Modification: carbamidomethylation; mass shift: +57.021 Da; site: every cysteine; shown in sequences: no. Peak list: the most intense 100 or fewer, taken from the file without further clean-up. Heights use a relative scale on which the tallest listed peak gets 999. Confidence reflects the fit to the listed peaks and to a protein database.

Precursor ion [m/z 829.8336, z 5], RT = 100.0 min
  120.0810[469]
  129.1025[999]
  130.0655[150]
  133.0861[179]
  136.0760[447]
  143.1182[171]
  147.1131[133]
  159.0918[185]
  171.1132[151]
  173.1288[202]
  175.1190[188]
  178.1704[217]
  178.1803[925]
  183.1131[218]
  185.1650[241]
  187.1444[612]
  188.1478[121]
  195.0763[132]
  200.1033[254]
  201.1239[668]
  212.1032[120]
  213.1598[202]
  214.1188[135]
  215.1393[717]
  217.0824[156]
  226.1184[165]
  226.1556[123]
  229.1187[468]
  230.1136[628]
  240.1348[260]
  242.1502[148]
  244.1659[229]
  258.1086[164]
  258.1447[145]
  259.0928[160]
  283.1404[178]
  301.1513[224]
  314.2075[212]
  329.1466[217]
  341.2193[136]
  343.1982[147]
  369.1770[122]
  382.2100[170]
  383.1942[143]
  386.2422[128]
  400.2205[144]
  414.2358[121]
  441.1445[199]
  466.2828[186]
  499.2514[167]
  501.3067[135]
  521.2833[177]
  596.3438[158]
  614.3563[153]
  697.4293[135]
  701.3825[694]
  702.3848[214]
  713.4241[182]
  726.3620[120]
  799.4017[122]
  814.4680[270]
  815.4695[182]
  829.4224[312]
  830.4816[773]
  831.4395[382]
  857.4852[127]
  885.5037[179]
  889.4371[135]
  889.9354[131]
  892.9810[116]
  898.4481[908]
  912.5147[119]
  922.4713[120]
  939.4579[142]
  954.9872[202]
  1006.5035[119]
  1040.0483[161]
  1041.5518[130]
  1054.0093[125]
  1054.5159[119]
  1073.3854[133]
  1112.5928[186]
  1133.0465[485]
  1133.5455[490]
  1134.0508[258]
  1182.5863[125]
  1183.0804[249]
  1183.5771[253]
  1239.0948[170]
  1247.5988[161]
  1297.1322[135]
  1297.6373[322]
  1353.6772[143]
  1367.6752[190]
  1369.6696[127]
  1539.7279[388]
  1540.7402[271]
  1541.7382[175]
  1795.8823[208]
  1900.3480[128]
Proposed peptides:
- TLVNSVVAQEAVTQIVEVGTMVTHVGDEN[-17.0265]GQAAIAEEKPK	25%
- TLVNSVVAQEAVTQIVEVGTMVTHVGDENGQ[-17.0265]AAIAEEKPK	15%
Measured neutral mass: 4144.132 Da
Fragment matches (best match):
129.1025 y1-H2O
147.1131 y1
187.1444 a2
188.1478 a2 isotope
215.1393 b2
226.1556 y2-H2O
240.1348 internal VGT-H2O
242.1502 y4-H2O 2+
244.1659 y2
258.1447 internal VGT
283.1404 internal VNS-H2O
301.1513 internal VNS
314.2075 b3
329.1466 internal AQE
341.2193 internal QIV
343.1982 internal TQI
400.2205 internal VNSV
414.2358 internal LVNS
501.3067 y4
596.3438 b6-H2O
614.3563 b6
701.3825 y6
702.3848 y6 isotope
713.4241 b7
814.4680 y7
815.4695 y7 isotope
885.5037 y8
912.5147 b9
1041.5518 b10
1054.0093 y20 2+
1054.5159 y20 2+ isotope
1112.5928 b11
1133.0465 y22 2+
1133.5455 y22 2+ isotope
1134.0508 y22 2+ 2nd isotope
1182.5863 y23 2+
1183.0804 y23 2+ isotope
1183.5771 y23 2+ 2nd isotope
1367.6752 y13
1539.7279 y15
1540.7402 y15 isotope
1541.7382 y15 2nd isotope

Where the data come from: Proteins were cut into peptides with trypsin. Measured on Orbitrap Fusion Lumos (HCD).